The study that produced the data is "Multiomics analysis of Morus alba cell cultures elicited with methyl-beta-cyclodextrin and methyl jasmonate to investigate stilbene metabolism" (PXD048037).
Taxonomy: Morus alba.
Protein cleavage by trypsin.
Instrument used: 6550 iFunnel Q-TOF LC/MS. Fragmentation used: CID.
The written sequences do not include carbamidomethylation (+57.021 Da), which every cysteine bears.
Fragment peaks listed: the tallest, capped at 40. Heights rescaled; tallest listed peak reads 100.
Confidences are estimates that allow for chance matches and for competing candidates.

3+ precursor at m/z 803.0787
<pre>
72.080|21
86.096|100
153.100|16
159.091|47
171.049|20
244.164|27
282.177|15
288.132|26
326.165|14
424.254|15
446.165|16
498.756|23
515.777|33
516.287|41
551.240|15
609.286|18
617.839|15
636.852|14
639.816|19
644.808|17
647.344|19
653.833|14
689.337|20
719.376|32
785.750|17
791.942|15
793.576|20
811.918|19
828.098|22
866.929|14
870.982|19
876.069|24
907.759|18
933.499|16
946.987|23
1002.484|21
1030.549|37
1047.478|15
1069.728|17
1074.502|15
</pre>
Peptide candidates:
1) WTVQQAAELSVAAPTIAASLDSR, carrying a sodium ion in place of a proton (+21.982 Da) at an undetermined site, 40%
Marked peaks: 72.080 is imm. V; 86.096 is imm. L/I; 159.091 is imm. W; 288.132 is b2; 515.777 is y10++; 719.376 is y7; 811.918 is y16++; 933.499 is y9; 946.987 is y19++; 1030.549 is y10